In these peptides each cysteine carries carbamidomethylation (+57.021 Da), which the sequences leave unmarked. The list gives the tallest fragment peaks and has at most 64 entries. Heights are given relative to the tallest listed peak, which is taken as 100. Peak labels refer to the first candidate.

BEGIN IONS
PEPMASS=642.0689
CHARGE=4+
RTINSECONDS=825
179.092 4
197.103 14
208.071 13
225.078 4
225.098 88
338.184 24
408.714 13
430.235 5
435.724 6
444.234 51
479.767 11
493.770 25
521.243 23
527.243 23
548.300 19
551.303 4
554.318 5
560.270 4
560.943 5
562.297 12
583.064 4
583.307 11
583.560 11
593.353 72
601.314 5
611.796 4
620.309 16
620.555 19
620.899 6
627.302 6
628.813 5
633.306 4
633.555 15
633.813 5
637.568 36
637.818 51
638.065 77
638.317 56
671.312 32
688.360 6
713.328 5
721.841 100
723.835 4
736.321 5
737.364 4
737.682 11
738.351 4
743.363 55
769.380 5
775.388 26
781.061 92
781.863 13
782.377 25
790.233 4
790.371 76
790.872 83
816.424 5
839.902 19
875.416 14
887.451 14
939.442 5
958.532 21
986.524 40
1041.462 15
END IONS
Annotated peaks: y6 736.321, y9 1041.462, y9^2 521.243, y12^2 671.312, y13^2 721.841, y14^2 790.371, y14^3 527.243, y15^2 839.902, y15^3 560.270, y16^2 875.416, y17^2 939.442, y20^3 743.363, y21^3 781.061, y22^4 620.309, b2 225.098, b3 338.184, b5 551.303, b6 688.360, b7 816.424, b7^2 408.714, b8 887.451, b8^2 444.234, b9 986.524, b9^2 493.770, b10^2 562.297, y11-18^2 633.813, y13-17^2 713.328, y14-17^2 781.863, b8-17^2 435.724, a2 197.103, a9 958.532, parent-18^4 637.568, parent-17^4 637.818, y22^4 isotope 620.555, parent-17^4 isotope 638.065, parent-17^4 2nd isotope 638.317, y14^2 isotope 790.872
Possible sequences:
1. SHLGRHQAVHTGSRPHACAVCAR (confidence 99%)
Chemical formula: C104H169N43O30S2 | Precursor mass error: +0.1 ppm | Bonds covered: 12 of 22 | Protein: Zinc finger protein 467 (ZNF467, Q7Z7K2) | Organism: Homo sapiens | Order not shown by the fragments: G4-R5, G12-R14, P15-A17, C18-R23

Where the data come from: Species sampled: Homo sapiens. Conditions of this sample: strain: U2OS; treatment: untreated; time: 0 h; extract: His10-SUMO-2 conjugate purification (denaturing). The sample was digested using trypsin. Fragmentation type: HCD.